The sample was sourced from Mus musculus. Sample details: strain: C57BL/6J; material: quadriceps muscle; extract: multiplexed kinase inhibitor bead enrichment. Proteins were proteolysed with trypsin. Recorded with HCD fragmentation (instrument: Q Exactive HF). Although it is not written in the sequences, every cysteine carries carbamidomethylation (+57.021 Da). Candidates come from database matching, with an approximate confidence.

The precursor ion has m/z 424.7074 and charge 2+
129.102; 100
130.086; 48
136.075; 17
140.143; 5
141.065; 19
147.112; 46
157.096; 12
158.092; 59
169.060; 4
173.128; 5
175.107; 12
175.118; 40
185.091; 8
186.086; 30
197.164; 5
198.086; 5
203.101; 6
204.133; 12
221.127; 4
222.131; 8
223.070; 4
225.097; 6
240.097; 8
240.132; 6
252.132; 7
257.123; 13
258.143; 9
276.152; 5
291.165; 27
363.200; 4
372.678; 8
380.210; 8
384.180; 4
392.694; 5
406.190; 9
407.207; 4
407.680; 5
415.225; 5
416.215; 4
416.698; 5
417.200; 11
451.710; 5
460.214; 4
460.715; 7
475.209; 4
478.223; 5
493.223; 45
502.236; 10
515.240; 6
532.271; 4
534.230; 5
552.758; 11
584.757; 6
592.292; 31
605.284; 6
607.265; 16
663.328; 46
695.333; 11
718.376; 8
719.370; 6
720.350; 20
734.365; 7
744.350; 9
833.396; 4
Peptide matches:
* NAAVSDSGK [0.99]
Modified residues: none
Chemical formula: C33H57N11O15
Calculated mass: 847.4036 Da
Mass error: -3.9 ppm
Matched intensity: 57%
Bond coverage: 8 of 8
Protein match: Titin (Ttn, A2ASS6)
Protein's organism: Mus musculus
Residues the ladder does not order: none
Annotated peaks: 129.102 -> y1-H2O, 130.086 -> y1-NH3, 147.112 -> y1, 158.092 -> a2, 169.060 -> b2-NH3, 186.086 -> b2, 204.133 -> y2, 240.097 -> b3-NH3, 240.132 -> int. AVS-H2O, 257.123 -> b3, 258.143 -> int. AVS, 291.165 -> y3, 406.190 -> y4, 475.209 -> y5-H2O, 493.223 -> y5, 592.292 -> y6, 663.328 -> y7, 734.365 -> y8